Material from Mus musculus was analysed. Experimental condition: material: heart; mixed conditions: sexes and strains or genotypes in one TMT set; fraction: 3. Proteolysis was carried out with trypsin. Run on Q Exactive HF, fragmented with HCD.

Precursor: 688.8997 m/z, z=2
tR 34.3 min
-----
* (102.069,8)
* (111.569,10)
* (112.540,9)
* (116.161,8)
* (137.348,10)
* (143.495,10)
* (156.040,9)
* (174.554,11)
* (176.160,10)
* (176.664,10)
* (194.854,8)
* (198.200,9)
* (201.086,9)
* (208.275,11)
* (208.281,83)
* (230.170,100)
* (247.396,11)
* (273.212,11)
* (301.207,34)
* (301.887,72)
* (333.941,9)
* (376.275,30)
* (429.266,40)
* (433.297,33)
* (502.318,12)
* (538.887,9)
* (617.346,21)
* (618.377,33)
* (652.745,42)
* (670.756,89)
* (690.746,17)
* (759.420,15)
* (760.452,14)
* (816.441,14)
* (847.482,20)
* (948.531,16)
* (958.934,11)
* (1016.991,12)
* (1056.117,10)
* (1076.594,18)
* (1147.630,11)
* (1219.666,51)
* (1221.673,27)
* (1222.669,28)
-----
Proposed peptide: [TMT6plex]-AQTSAAGQGK[TMT6plex]
Assignment confidence: very strong
Could also be: n/a
PTMs: a TMT 6/10/11-plex tag on the N-terminus and a TMT 6/10/11-plex tag on K10
Molecular formula: C52[13C]8H103N15[15N]2O19
Theoretical neutral mass: 1375.7825 Da
Error: +1.7 ppm
Protein: Myosin-14 (Myh14, Q6URW6)
Neutral mass: 1375.785 Da
Residues the ladder does not order: none
Peaks accounted for:
- 230.170: intact tag
- 273.212: a1
- 301.207: b1
- 376.275: y1
- 429.266: b2
- 433.297: y2
- 502.318: a3
- 617.346: b4
- 618.377: y4
- 759.420: b6
- 760.452: y6
- 816.441: b7
- 847.482: y7
- 948.531: y8
- 1076.594: y9